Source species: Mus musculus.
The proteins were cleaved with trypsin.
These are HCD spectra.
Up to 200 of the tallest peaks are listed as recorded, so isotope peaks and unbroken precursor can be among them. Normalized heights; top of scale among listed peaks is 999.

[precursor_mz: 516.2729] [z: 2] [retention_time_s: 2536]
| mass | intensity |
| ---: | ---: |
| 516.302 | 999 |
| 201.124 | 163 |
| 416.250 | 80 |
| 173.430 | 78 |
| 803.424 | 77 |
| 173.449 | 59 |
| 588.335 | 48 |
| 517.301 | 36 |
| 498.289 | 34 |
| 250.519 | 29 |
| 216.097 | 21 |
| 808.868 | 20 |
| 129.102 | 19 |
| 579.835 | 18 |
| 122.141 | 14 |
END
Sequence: DISQATPATK (90%)
Mods: none
Molecular formula: C43H74N12O17
Theoretical neutral mass: 1030.5295 Da
Matched intensity: 24%
Cleavages seen: 3 of 9
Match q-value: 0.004
Protein match: G patch domain-containing protein 8 (Gpatch8, A2A6A1)
Organism: Mus musculus
Measured neutral mass: 1030.531 Da
Interpreted peaks: a2 = 201.124 | y4 = 416.250 | y8 = 803.424 | y6 = 588.335 | int SQ = 216.097 | y1-18 = 129.102